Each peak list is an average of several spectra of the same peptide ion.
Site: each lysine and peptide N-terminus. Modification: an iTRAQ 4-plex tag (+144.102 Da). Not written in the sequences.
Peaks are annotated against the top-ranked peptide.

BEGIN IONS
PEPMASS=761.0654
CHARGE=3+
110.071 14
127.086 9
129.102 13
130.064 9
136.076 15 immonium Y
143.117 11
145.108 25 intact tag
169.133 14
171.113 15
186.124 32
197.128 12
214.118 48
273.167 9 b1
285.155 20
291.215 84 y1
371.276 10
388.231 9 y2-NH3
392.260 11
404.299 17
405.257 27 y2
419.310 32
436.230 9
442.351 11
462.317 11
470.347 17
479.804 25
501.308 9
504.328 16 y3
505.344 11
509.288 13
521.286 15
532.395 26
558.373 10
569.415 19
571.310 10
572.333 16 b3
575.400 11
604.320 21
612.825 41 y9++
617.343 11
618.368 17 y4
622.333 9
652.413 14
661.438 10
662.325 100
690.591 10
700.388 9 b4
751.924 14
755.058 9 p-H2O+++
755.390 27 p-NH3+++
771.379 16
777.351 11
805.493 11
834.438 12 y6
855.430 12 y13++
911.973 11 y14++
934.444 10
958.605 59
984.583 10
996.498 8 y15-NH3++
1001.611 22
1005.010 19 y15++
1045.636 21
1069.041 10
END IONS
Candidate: QWLQEIDRYASENVNK, probability 0.99
PTMs: only the fixed ones
Chemical formula: C95[13C]6H157N27[15N]2O31
Calculated monoisotopic mass: 2280.1742 Da
Share of listed intensity explained: 31%
Backbone bonds with an ion: 10 of 15

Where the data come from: The sample was sourced from Plasmodium falciparum. Fragmented by HCD.